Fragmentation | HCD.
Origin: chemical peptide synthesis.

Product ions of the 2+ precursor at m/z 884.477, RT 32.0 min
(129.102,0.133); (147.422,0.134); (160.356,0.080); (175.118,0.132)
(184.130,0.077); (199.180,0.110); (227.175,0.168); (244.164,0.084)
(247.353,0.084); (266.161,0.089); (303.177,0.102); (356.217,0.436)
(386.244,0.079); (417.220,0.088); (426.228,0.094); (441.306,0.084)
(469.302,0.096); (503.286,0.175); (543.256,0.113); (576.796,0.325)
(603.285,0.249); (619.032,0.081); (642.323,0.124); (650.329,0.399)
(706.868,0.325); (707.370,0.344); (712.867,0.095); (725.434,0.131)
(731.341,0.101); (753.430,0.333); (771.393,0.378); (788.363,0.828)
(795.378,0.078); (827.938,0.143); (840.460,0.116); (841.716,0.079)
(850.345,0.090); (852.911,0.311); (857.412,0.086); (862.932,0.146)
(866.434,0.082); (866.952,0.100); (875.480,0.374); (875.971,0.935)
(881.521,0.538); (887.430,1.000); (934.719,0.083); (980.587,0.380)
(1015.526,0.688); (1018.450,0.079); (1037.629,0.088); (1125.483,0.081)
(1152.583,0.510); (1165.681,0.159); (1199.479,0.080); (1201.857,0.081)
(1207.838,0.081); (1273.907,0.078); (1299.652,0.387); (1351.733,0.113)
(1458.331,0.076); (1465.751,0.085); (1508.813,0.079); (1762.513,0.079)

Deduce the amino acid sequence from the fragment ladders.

From precursor m/z 884.477 and charge 2+, the neutral mass comes to 1766.939 Da.

y series (read from the C-terminus; start 19.018, water plus a proton):
y1 175.118: +156.100 = R
y2 303.177: +128.059 = Q
y3 417.220: +114.043 = N
y? 603.285: +186.065 = a gap that fits W, or A + D, or E + G (order open)
y? 731.341: +128.056 = Q
y? 788.363: +57.022 = G
y? 887.430: +99.067 = V
y? 1015.526: +128.096 = K
y? 1152.583: +137.057 = H
y? 1299.652: +147.069 = F
What is left from the last y ion to MH+: 468.29 = a gap, not read here

b series (read from the N-terminus; start 1.007, a proton):
b2 227.175: +226.168 = perhaps L/I + L/I
b3 356.217: +129.042 = E
b4 469.302: +113.085 = L/I
b6 753.430: +284.128 = a gap that fits F + H (order open)
b7 881.521: +128.091 = K
b8 980.587: +99.066 = V
b? 1351.733: +371.146 = a gap, not read here
Interval from the last b ion to the full peptide (MH+ less H2O): 398.20 = a gap, not read here

What the steps support is <226.168>ELFHKVGQ<186.065>NQR; they leave the rest open. Leu and Ile weigh the same, so both are written L.

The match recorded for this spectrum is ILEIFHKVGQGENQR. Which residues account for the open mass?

226.168 = IL (calculated 226.168)
186.065 = GE (calculated 186.064)
Its calculated mass is 1766.943 Da, and the precursor gives 1766.939.

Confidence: secure
Fragment matches:
  175.118 y1
  303.177 y2
  417.220 y3
  603.285 y5
  731.341 y6
  788.363 y7
  887.430 y8
  1015.526 y9
  1152.583 y10
  576.796 y10++
  1299.652 y11
  650.329 y11++
  706.868 y12++
  771.393 y13++
  827.938 y14++
  227.175 b2
  356.217 b3
  469.302 b4
  753.430 b6
  881.521 b7
  980.587 b8
  1351.733 b12
  199.180 a2
  441.306 a4
  725.434 a6
  875.971 prec-NH3++
  266.161 int HK
  503.286 int LEIF
  707.370 y12++ isotope